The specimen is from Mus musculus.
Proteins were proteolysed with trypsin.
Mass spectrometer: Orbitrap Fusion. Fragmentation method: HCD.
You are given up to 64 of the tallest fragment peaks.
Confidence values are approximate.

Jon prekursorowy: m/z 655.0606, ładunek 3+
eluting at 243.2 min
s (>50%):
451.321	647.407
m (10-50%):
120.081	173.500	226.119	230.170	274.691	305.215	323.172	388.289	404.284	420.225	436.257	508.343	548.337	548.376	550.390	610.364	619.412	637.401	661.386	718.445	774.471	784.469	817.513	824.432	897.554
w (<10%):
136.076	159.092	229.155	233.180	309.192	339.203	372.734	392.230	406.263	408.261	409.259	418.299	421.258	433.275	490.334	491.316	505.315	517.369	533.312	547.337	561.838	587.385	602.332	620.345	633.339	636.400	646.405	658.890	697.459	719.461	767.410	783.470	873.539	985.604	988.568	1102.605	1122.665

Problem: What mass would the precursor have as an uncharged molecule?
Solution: Computed: 1962.160 Da. Method: (m/z − 1.00728) × 3.

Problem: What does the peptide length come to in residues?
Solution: A total of 12 residues.

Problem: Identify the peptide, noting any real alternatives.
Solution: [+304.2071]-VSGVPPPQIFWK[+304.2071]
Confidence in the match: 99%

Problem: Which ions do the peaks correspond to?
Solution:
451.321  y1
637.401  y2
784.469  y3
897.554  y4
1122.665  y6
561.838  y6 2+
610.364  y7 2+
658.890  y8 2+
404.284  b1
491.316  b2
548.337  b3
647.407  b4
619.412  a4
226.119  int PQ
323.172  int PPQ
339.203  int PQI
420.225  int PPPQ
436.257  int PPQI
533.312  int PPPQI
120.081  imm F
159.092  imm W
305.215  tag ion